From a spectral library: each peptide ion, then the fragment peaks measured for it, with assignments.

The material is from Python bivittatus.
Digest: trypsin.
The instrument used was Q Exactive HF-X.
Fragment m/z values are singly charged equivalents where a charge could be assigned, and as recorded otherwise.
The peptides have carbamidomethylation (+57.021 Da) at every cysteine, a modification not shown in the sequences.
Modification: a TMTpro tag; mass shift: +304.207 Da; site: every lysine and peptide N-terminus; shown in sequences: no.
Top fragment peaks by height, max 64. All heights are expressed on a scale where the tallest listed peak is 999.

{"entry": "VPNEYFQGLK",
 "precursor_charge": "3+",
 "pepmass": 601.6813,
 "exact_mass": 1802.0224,
 "peakList": [[404.283,999,"b1"],[744.422,790,"b4"],[136.076,778,"imm(Y)"],[120.081,556,"imm(F)"],[451.320,556,"y1"],[621.426,510,"y3"],[615.379,206,"b3"],[564.404,151,"y2"],[376.288,148,"a1"],[732.458,132,"y4-17"],[908.488,132,"b5 iso1"],[341.146,129,"internal-PNE"],[907.485,116,"b5"],[305.214,108,"tag ion"],[749.484,101,"y4"],[731.474,94,"y4-18"],[276.134,93,"internal-FQ"],[212.103,69,"internal-PN"],[716.427,68,"a4"],[165.102,59],[283.144,53,"internal-YF-28"],[230.170,52],[1054.554,46,"b6"],[333.156,43,"internal-FQG"],[388.290,39],[501.336,37,"b2"],[119.049,37],[186.087,36,"internal-QG"],[880.493,36],[233.180,36],[1239.632,35,"b8"],[324.119,32],[749.403,32],[879.490,30,"a5"],[576.368,29],[897.556,28],[739.432,27],[727.394,25,"b4-17"],[896.553,24,"y5"],[861.519,24],[313.151,22],[418.299,22],[110.072,21],[259.108,20],[504.209,20,"internal-PNEY"],[155.070,19],[897.464,17],[862.472,17],[403.280,17],[175.119,17],[323.225,17],[311.139,16,"internal-YF"],[459.188,16],[1026.559,16,"a6"],[316.129,16],[158.092,15,"internal-QG-28"],[168.077,15],[143.118,13],[441.177,13],[891.461,12],[458.204,11],[698.362,11],[861.476,11],[247.108,10]]}
Confidence in the match: 99%